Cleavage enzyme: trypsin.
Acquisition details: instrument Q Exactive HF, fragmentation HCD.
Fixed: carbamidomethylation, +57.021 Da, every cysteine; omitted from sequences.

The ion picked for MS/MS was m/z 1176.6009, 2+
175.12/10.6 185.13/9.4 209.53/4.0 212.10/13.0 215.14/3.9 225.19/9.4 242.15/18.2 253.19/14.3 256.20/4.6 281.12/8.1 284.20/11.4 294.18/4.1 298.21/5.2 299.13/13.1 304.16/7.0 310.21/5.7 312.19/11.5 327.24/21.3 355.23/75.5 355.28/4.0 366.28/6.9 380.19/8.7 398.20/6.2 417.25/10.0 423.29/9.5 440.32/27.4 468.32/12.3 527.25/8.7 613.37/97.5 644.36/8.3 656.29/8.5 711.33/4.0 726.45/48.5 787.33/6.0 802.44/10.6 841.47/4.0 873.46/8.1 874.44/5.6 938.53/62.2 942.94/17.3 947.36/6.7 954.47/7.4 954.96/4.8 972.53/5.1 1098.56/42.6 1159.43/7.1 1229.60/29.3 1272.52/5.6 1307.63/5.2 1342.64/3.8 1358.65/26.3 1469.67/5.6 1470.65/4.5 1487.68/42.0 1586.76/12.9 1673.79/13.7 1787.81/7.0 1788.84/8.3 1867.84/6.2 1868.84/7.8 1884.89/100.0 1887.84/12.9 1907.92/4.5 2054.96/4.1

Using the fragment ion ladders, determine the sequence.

Converting the precursor at m/z 1176.6009 (2+) to neutral mass gives 2351.187 Da.

y-ion ladder, read starting at the C-terminus, from H2O plus a proton (19.018):
y1 175.12: +156.10 = R
y2 304.16: +129.04 = E
y3 417.25: +113.09 = L/I
y5 613.37: +196.12 = a gap that could be P + V
y6 726.45: +113.08 = L/I
y7 841.47: +115.02 = D
y8 938.53: +97.06 = P
y9 1098.56: +160.03 = C(+57.02)
y10 1229.60: +131.04 = M
y11 1358.65: +129.05 = E
y12 1487.68: +129.03 = E
y13 1586.76: +99.08 = V
y14 1673.79: +87.03 = S
y16 1884.89: +211.10 = a gap that could be N + P
End of the y ladder to MH+: 467.30 = a gap of unknown composition

b series, reading in from the N-terminus, initial value a proton (1.007):
b2 185.13: +184.12 = a gap that could be A + L/I
b3 298.21: +113.08 = L/I
b4 355.23: +57.02 = G
b5 468.32: +113.09 = L/I

So far the sequence reads (184.12 Da)LGL(211.10 Da)SVEEMCPDL(196.12 Da)LER, with masses in place of the unread parts. I and L are not distinguished.

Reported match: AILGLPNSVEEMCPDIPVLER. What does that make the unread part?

184.12 Da is AI, whose residues add up to 184.121.
211.10 Da is PN, whose residues add up to 211.096.
196.12 Da is PV, whose residues add up to 196.121.
Its calculated mass is 2351.187 Da, and the precursor gives 2351.187.

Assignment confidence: 99%
Annotated peaks: [(175.12, "y1"), (304.16, "y2"), (417.25, "y3"), (613.37, "y5"), (726.45, "y6"), (841.47, "y7"), (938.53, "y8"), (1098.56, "y9"), (1229.60, "y10"), (1358.65, "y11"), (1487.68, "y12"), (1586.76, "y13"), (1673.79, "y14"), (1787.81, "y15"), (1884.89, "y16"), (942.94, "y16^2+"), (185.13, "b2"), (298.21, "b3"), (355.23, "b4"), (468.32, "b5"), (1469.67, "y12-H2O"), (1470.65, "y12-NH3"), (1867.84, "y16-NH3"), (327.24, "a4"), (440.32, "a5"), (212.10, "int PN"), (281.12, "int PNS-H2O"), (284.20, "int ILG"), (299.13, "int PNS"), (310.21, "int IPV"), (398.20, "int PNSV"), (423.29, "int IPVL"), (527.25, "int PNSVE"), (656.29, "int PNSVEE"), (1868.84, "y16-NH3 isotope")]